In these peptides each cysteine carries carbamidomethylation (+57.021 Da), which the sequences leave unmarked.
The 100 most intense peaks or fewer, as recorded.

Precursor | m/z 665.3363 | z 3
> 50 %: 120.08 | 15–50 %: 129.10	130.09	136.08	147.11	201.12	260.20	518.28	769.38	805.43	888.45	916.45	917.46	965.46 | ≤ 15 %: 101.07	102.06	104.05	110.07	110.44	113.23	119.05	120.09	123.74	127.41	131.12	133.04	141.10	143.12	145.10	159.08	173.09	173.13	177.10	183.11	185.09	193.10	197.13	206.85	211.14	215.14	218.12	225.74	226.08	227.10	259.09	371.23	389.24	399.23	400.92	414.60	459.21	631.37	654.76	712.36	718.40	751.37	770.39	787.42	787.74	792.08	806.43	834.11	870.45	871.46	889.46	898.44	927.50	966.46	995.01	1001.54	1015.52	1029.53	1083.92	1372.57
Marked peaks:
147.11  y(1) +K
260.20  y(2) +L
389.24  y(3) +E
518.28  y(4) +E
631.37  y(5) +I
718.40  y(6) +S
805.43  y(7) +S
965.46  y(8) +C
399.23  b(3) +ELR
712.36  b(6) +SPE
769.38  b(7) +G
916.45  b(8) +F
1029.53  b(9) +L
129.10  y(1)-H2O
130.09  y(1)-NH3
371.23  y(3)-H2O
787.42  y(7)-H2O
751.37  b(7)-H2O
898.44  b(8)-H2O
102.06  a(1)
215.14  a(2)
888.45  a(8)
1001.54  a(9)
173.13  SI-CO internal
183.11  SI-H2O internal
185.09  SP internal
201.12  SI internal
227.10  PE internal
259.09  EE internal
459.21  SIEE internal
120.08  F immonium
133.04  C(cam) immonium
770.39  b(7) isotope
806.43  y(7) isotope
889.46  a(8) isotope
917.46  b(8) isotope
966.46  y(8) isotope
Best candidate: ELRSPEGFLCSSIEELK
Est. probability: 99%
Mods: only the fixed ones | Molecular formula: C86H140N22O30S | Calculated mass: 1992.9826 Da | Precursor mass error: +2.2 ppm | Cleavages seen: 12 of 16

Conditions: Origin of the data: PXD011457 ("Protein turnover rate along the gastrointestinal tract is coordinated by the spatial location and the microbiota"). The sample was prepared from Mus musculus. Sample conditions: fraction: SAX fraction pH 3. Peptides were generated by digestion with trypsin. The technique used to fragment the peptides was HCD.